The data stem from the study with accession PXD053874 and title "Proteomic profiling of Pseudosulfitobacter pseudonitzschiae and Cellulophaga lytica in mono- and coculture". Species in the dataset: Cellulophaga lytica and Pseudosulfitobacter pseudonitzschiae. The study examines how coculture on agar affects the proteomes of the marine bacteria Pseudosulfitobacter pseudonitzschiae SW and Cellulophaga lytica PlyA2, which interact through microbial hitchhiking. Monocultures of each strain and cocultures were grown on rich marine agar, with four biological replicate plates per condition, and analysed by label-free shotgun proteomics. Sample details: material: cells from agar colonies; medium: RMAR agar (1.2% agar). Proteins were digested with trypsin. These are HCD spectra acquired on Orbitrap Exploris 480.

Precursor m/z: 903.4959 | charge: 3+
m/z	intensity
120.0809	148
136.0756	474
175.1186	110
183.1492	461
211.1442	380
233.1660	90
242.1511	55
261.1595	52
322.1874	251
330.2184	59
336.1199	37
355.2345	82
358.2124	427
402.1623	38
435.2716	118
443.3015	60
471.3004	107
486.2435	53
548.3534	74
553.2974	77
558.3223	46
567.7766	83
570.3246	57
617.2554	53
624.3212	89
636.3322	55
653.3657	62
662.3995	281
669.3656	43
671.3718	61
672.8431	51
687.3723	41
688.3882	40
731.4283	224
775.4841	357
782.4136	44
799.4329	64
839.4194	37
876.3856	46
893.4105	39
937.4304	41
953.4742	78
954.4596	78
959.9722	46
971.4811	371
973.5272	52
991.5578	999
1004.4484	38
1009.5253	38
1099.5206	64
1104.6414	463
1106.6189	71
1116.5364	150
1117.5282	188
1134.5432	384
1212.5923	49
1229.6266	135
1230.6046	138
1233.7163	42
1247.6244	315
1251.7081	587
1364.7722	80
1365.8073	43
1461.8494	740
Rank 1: QLINTTQGDYIPIFLSEINLLFR (0.99)
Modifications: none | Chemical formula: C126H198N30O36 | Calculated monoisotopic mass: 2707.4585 Da | Mass error: +2.7 ppm | Intensity explained: 85% | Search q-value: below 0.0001 | Protein: Acetyl-CoA hydrolase/transferase (Celly_2056, F0REA3) | Protein positions: 80-102 | Taxon: Cellulophaga lytica | Order not fixed by the main ion series: Q1-L2, N4-T5, G8-D9, P12-I13, S16-E17
Annotated peaks:
120.0809	148	Imm-F
136.0756	474	Imm-Y
175.1186	110	y1
183.1492	461	int(IP-CO)
211.1442	380	int(IP)
233.1660	90	int(IF-CO)
242.1511	55	b2
261.1595	52	int(IF)
322.1874	251	y2
330.2184	59	n/a
336.1199	37	int(GDY)
355.2345	82	b3
358.2124	427	int(PIF)
402.1623	38	int(TQGD)
435.2716	118	y3
443.3015	60	n/a
471.3004	107	int(IPIF)
486.2435	53	n/a
548.3534	74	y4
553.2974	77	b5-NH3
558.3223	46	n/a
567.7766	83	n/a
570.3246	57	b5
617.2554	53	n/a
624.3212	89	n/a
636.3322	55	n/a
653.3657	62	b6-H2O
662.3995	281	y5
669.3656	43	n/a
671.3718	61	b6
672.8431	51	n/a
687.3723	41	int(PIFLSE)
688.3882	40	n/a
731.4283	224	y12²⁺
775.4841	357	y6
782.4136	44	n/a
799.4329	64	b7
839.4194	37	b8-NH3
876.3856	46	n/a
893.4105	39	n/a
937.4304	41	n/a
953.4742	78	b9-H2O
954.4596	78	b9-NH3
959.9722	46	n/a
971.4811	371	b9
973.5272	52	n/a
991.5578	999	y8
1004.4484	38	n/a
1009.5253	38	n/a
1099.5206	64	n/a
1104.6414	463	y9
1106.6189	71	n/a
1116.5364	150	b10-H2O
1117.5282	188	n/a
1134.5432	384	b10
1212.5923	49	n/a
1229.6266	135	b11-H2O
1230.6046	138	b11-NH3
1233.7163	42	n/a
1247.6244	315	b11
1251.7081	587	y10
1364.7722	80	n/a
1365.8073	43	n/a
1461.8494	740	y12